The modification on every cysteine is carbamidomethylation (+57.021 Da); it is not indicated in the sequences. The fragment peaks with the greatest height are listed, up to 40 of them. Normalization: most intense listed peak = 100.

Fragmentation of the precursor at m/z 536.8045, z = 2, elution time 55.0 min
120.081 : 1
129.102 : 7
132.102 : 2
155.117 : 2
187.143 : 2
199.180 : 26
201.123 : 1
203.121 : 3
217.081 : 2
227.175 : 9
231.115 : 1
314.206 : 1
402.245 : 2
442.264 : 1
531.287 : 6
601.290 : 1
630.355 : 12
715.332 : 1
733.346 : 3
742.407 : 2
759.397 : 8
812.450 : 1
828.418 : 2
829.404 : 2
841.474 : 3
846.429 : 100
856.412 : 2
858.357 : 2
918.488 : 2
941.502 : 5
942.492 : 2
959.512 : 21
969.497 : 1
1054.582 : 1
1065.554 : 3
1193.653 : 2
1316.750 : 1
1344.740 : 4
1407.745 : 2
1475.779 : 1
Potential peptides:
#1 ILSEVERNL, 99%
Calculated mass: 1071.5924 Da; Precursor mass error: +1.9 ppm; From protein: T-complex protein 1 subunit gamma (CCT3, P49368); Neutral mass: 1071.594 Da
Annotated peaks: 132.102 [y1]; 402.245 [y3]; 531.287 [y4]; 630.355 [y5]; 759.397 [y6]; 846.429 [y7]; 959.512 [y8]; 227.175 [b2]; 314.206 [b3]; 941.502 [b8]; 828.418 [y7-18]; 829.404 [y7-17]; 942.492 [y8-17]; 199.180 [a2]; 201.123 [internal-LS]; 217.081 [internal-SE]

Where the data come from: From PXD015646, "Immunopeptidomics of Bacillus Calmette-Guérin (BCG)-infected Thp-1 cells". Sample details: organism: Homo sapiens infected with Mycobacterium bovis BCG; strain: THP-1; material: macrophage-like cells (PMA-differentiated); treatment: infection with BCG-GFP; extract: HLA class I-bound peptides (W6/32 immunoprecipitation); fraction: pooled odd HPLC fractions. Was there a digestion step? No, the peptides were measured without protease treatment. Acquisition instrument: Orbitrap Fusion Lumos.